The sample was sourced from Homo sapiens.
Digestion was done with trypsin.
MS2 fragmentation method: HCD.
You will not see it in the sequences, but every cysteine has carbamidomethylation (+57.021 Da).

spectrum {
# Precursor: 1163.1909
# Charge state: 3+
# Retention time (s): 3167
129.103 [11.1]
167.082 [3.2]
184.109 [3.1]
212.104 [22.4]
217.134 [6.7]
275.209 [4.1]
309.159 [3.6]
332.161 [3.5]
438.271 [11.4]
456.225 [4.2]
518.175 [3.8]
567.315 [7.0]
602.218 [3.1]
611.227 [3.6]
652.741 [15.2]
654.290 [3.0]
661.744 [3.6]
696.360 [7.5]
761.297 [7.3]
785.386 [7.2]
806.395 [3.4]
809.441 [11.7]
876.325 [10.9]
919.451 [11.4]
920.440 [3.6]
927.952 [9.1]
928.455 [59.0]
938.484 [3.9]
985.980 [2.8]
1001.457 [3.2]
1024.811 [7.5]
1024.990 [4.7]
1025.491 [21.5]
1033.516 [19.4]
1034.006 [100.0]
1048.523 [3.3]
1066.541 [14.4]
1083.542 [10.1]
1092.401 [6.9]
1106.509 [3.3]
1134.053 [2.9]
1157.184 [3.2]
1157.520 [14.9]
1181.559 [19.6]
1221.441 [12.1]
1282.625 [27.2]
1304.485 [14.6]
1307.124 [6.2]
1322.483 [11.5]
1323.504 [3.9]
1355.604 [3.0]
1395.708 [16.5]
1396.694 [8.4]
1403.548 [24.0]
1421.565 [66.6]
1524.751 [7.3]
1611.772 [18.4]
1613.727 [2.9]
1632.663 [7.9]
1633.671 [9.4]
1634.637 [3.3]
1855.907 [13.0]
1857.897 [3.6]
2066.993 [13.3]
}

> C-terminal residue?
Lysine (K)

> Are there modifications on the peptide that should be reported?
Yes; deamidation on Q19.

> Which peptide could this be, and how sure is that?
GDEDTKDDSEETVPNPFSQ[Deamidated]LTDQELEEYKK
Reliability: 99%

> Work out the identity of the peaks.
1034.01 y17++
1421.57 b13+
928.46 y15++
1282.63 y10+
1403.55 b13-H2O+
212.10 internal PN
1025.49 y17-NH3++
1181.56 y9+
1611.77 y13+
1395.71 y11+
652.74 b12-H2O++
1157.52 precursor-NH3+++
1304.49 b12-H2O+
1066.54 y8+
2066.99 y17+
1855.91 y15+
1221.44 b11+
809.44 y6+
1322.48 b12+
919.45 y15-H2O++
438.27 y3+
129.10 y1-H2O+
876.33 b8+
1083.54 y18++
1633.67 b15+ 13C
1632.66 b15+
696.36 y5+
1524.75 y12+
761.30 b7+
567.32 y4+
1092.40 b10+
1024.99 y17-H2O++
456.23 internal PNPF
275.21 y2+
938.48 y7+
518.18 b5+
611.23 b11++
661.74 b12++
309.16 internal PNP
332.16 internal PFS
806.40 y13++
1048.52 y8-H2O+
1157.18 precursor-H2O+++
184.11 internal PN-CO
602.22 b11-H2O++
1355.60 y23-NH3++
1134.05 y19++

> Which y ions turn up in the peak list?
y2, y3, y4, y5, y6, y7, y8, y9, y10, y11, y12, y13, y15, y17, y18 and y19.